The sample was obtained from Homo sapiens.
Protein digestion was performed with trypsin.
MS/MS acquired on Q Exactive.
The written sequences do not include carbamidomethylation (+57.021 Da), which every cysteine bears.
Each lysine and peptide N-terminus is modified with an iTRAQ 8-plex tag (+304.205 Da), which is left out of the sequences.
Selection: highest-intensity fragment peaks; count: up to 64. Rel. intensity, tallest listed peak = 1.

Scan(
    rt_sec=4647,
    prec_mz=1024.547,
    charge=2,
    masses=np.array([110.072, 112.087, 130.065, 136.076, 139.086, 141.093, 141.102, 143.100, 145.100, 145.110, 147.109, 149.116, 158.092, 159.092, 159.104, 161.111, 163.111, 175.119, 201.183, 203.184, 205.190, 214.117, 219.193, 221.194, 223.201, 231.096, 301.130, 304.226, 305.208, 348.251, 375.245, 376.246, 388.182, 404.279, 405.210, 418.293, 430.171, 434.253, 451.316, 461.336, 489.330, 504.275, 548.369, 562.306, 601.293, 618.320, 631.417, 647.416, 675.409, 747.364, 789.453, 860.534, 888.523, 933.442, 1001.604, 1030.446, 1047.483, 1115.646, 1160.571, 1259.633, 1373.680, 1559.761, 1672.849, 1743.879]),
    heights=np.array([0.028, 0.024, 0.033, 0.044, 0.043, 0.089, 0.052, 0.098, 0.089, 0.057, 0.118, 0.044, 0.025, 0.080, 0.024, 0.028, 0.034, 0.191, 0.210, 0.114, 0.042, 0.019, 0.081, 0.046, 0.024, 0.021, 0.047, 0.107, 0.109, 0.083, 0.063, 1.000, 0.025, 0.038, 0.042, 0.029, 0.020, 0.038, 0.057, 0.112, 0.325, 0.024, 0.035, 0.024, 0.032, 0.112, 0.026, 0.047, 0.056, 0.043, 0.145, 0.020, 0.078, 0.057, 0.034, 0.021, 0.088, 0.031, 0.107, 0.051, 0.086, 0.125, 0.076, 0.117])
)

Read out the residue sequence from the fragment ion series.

Converting the precursor at m/z 1024.547 (2+) to neutral mass gives 2047.079 Da.

In the y series, reading runs from the C-terminus and begins at water plus a proton (19.018):
y1 175.119: +156.101 = R
y3 405.210: +230.091 = possibly E + T, or M + V
y4 504.275: +99.065 = V
y5 618.320: +114.045 = N
y6 747.364: +129.044 = E
y7 933.442: +186.078 = W
y8 1047.483: +114.041 = N
y9 1160.571: +113.088 = L/I
y10 1259.633: +99.062 = V
y11 1373.680: +114.047 = N
y12 1559.761: +186.081 = W
y13 1672.849: +113.088 = L/I
Difference between MH+ and the last y ion: 375.24 = A with the terminal +304.21

Stepping through the b ions from the N-terminus, beginning from a proton (1.007):
b1 376.246: +375.239 = A with the terminal +304.21
b2 489.330: +113.084 = L/I
b3 675.409: +186.079 = W
b4 789.453: +114.044 = N
b5 888.523: +99.070 = V
b6 1001.604: +113.081 = L/I
b7 1115.646: +114.042 = N

Putting the steps together: ALWNVLNWENV[gap 230.091]R. This is not a full sequence. Leu and Ile weigh the same, so both are written L.

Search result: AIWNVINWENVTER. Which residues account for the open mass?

- TE: calculated 230.090, observed 230.091
Whole peptide: calculated 2047.079 Da, measured 2047.079.

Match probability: 99%
Marked peaks: 112.09 [immonium R-NH3] | 158.09 [y1-NH3+] | 159.09 [immonium W] | 175.12 [y1+] | 214.12 [int NV] | 231.10 [int TE] | 301.13 [int WN] | 348.25 [a1+] | 376.25 [b1+] | 388.18 [y3-NH3+] | 405.21 [y3+] | 430.17 [int NWE] | 461.34 [a2+] | 489.33 [b2+] | 504.28 [y4+] | 601.29 [y5-NH3+] | 618.32 [y5+] | 647.42 [a3+] | 675.41 [b3+] | 747.36 [y6+] | 789.45 [b4+] | 860.53 [a5+] | 888.52 [b5+] | 933.44 [y7+] | 1001.60 [b6+] | 1030.45 [y8-NH3+] | 1047.48 [y8+] | 1115.65 [b7+] | 1160.57 [y9+] | 1259.63 [y10+] | 1373.68 [y11+] | 1559.76 [y12+] | 1672.85 [y13+]